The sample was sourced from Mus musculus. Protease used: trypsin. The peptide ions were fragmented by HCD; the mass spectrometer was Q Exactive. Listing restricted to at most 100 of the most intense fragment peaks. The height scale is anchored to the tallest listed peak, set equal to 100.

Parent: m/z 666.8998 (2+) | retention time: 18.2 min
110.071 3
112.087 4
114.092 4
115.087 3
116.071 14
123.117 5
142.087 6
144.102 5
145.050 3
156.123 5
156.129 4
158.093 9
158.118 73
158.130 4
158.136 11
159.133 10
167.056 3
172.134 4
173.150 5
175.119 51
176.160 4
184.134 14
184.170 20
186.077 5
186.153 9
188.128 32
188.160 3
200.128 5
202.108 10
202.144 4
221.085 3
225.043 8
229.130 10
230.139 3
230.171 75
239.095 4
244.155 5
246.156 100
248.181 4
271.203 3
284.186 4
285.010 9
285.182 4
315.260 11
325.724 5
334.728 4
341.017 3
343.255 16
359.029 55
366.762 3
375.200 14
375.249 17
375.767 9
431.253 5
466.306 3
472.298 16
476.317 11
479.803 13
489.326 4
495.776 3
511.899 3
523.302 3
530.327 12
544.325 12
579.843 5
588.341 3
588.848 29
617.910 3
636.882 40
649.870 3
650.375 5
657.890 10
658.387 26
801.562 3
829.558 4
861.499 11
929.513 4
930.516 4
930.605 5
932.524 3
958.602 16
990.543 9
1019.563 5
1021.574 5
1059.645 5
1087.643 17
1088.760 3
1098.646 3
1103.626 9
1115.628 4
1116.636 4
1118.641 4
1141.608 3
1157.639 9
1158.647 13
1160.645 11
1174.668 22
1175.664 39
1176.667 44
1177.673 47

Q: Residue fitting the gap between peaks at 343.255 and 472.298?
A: Subtraction gives 129.043, which matches the residue mass of glutamate (E) (129.043).

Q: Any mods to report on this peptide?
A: Modified: yes (a TMT 6/10/11-plex tag on the N-terminus and a TMT 6/10/11-plex tag on K3).

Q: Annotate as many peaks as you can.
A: y1+ at 175.119; y2+ at 246.156; y3+ at 375.200; y5+ at 861.499; y5++ at 431.253; y6+ at 990.543; y6++ at 495.776; b1+ at 343.255; b2+ at 472.298; b3+ at 829.558; b4+ at 958.602; b4++ at 479.803; b5+ at 1087.643; b5++ at 544.325; b6++ at 579.843; y1-NH3+ at 158.093; y2-NH3+ at 229.130; a1+ at 315.260; a3+ at 801.562; a4+ at 930.605; a5+ at 1059.645; prec-H2O++ at 657.890; prec-NH3++ at 658.387; Imm-R-NH3 at 112.087; cleaved tag at 230.171

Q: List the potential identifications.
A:
1) (tmt)-LEK(tmt)EEAR (secure)

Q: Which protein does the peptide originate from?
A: cAMP-dependent protein kinase type I-alpha regulatory subunit (Prkar1a, Q9DBC7), residues 57 to 63.

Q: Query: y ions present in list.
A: y1, y2, y3, y5 and y6.